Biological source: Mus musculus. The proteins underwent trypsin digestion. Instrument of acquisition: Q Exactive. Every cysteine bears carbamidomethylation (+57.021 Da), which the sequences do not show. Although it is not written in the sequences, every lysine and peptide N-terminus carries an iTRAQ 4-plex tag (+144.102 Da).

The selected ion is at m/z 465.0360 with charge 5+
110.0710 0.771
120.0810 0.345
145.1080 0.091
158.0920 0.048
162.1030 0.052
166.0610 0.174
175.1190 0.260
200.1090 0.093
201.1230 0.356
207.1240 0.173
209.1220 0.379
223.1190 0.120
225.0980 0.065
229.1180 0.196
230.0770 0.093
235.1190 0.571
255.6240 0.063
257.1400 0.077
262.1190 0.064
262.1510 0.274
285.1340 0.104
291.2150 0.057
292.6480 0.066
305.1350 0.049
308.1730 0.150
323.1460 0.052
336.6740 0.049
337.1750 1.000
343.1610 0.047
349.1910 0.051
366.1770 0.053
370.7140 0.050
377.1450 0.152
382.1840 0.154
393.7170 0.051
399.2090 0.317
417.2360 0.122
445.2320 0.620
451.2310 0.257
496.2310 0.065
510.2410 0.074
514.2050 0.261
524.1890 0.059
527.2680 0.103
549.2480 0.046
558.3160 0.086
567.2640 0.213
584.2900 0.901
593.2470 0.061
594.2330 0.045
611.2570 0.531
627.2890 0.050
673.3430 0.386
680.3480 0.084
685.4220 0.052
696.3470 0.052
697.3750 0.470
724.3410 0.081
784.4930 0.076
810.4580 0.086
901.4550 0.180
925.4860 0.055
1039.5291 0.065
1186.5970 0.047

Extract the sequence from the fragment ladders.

The precursor ion at m/z 465.0360 carries charge 5+, so its neutral mass is 2320.144 Da.

With water plus a proton (19.018) as the starting point, the y ladder from the C-terminus reads:
y1 175.1190: +156.1012 = R
y2 262.1510: +87.0320 = S
y3 399.2090: +137.0580 = H
y4 527.2680: +128.0590 = Q
y5 584.2900: +57.0220 = G
y6 697.3750: +113.0850 = L/I
y7 810.4580: +113.0830 = L/I
y8 925.4860: +115.0280 = D
y9 1039.5291: +114.0431 = N
y10 1186.5970: +147.0679 = F
Last y ion to MH+: 1134.55 = a stretch that the mass alone does not identify

b series, read from the N-terminus, beginning at a proton (1.007):
b1 308.1730: +307.1657 = Y with the terminal +144.10
b2 445.2320: +137.0590 = H
b3 558.3160: +113.0840 = L/I
b4 673.3430: +115.0270 = D
b6 901.4550: +228.1120 = a gap that may be D + L/I, or E + V, or M + P (this step gives no order)

The complement of y 1186.5970 lies 234.11 from b 901.4550: a gap that may be A + Y, or F + S, or H + P (this step gives no order)

Combined: YHLD[gap 228.1120][gap 234.11]FNDLLGQHSR. These steps give only the mass of each gap. Read L as L or I.

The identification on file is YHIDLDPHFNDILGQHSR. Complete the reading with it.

LD weighs 228.111, for the gap of 228.1120.
PH weighs 234.112, for the gap of 234.11.
Calculated mass 2320.147 Da; observed 2320.144 Da.

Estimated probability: 0.99
What each peak is:
| m/z | ion |
|---|---|
| 110.0710 | Imm-H |
| 120.0810 | Imm-F |
| 145.1080 | intact tag |
| 158.0920 | y1-NH3 |
| 175.1190 | y1 |
| 200.1090 | y3++ |
| 201.1230 | internal-ID-CO |
| 207.1240 | internal-PH-CO |
| 223.1190 | b2++ |
| 225.0980 | internal-HS |
| 229.1180 | internal-ID |
| 230.0770 | internal-ND |
| 235.1190 | internal-PH |
| 255.6240 | y4-NH3++ |
| 257.1400 | internal-HF-CO |
| 262.1190 | internal-FN |
| 262.1510 | y2 |
| 285.1340 | internal-HF |
| 292.6480 | y5++ |
| 308.1730 | b1 |
| 323.1460 | internal-GQH |
| 337.1750 | b4++ |
| 343.1610 | internal-NDI |
| 349.1910 | y6++ |
| 366.1770 | internal-HID |
| 377.1450 | internal-FND |
| 382.1840 | y3-NH3 |
| 393.7170 | b5++ |
| 399.2090 | y3 |
| 417.2360 | a2 |
| 445.2320 | b2 |
| 451.2310 | b6++ |
| 496.2310 | internal-PHFN |
| 510.2410 | y4-NH3 |
| 514.2050 | internal-HFND |
| 527.2680 | y4 |
| 558.3160 | b3 |
| 567.2640 | y5-NH3 |
| 584.2900 | y5 |
| 611.2570 | internal-PHFND |
| 673.3430 | b4 |
| 680.3480 | y6-NH3 |
| 697.3750 | y6 |
| 724.3410 | internal-PHFNDI |
| 810.4580 | y7 |
| 901.4550 | b6 |
| 925.4860 | y8 |
| 1039.5291 | y9 |
| 1186.5970 | y10 |